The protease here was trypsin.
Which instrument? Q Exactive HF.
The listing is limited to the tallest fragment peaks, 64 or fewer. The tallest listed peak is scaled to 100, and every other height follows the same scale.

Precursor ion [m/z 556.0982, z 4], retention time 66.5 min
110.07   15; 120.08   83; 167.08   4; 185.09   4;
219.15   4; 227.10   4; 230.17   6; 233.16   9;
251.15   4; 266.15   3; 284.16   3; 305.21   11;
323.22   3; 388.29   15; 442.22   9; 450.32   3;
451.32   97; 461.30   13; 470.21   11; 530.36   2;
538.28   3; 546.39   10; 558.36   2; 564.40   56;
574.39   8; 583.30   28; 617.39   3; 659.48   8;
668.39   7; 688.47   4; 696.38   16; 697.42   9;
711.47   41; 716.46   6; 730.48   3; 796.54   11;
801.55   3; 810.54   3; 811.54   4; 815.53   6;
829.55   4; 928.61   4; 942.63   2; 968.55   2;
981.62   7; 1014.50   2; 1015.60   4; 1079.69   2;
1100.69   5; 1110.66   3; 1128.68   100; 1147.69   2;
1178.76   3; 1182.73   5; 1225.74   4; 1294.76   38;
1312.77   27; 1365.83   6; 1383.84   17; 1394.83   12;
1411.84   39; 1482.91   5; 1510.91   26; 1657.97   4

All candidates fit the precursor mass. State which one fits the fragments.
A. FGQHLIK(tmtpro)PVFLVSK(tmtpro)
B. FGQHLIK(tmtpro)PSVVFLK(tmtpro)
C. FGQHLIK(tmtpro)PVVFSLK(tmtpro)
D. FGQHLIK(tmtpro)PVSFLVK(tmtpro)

FGQHLIK(tmtpro)PSVVFLK(tmtpro), listed as B. Tally of matched b and y ions: 6 for A, 13 for B, 8 for C and 8 for D.

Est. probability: 99%
Peak assignments: y1 +K(tmtpro) at 451.32 | y2 +L at 564.40 | y3 +F at 711.47 | y4 +V at 810.54 | b4 at 470.21 | b5 +L at 583.30 | b6 +I at 696.38 | b7 +K(tmtpro) at 1128.68 | b8 +P at 1225.74 | b9 +S at 1312.77 | b10 +V at 1411.84 | b11 +V at 1510.91 | b12 +F at 1657.97 | y2-H2O at 546.39 | y9-NH3²⁺ at 811.54 | b9-H2O at 1294.76 | a4 at 442.22 | a6 at 668.39 | a7 at 1100.69 | a10 at 1383.84 | a11 at 1482.91 | internal-PS-H2O at 167.08 | internal-PS at 185.09 | internal-HL at 251.15 | internal-PSV-H2O at 266.15 | internal-PSV at 284.16 | internal-K(tmtpro)P at 530.36 | internal-K(tmtpro)PS at 617.39 | internal-LIK(tmtpro) at 659.48 | internal-K(tmtpro)PSV at 716.46 | internal-IK(tmtpro)PS at 730.48 | internal-HLIK(tmtpro) at 796.54 | immonium H at 110.07 | immonium F at 120.08 | tag ion at 305.21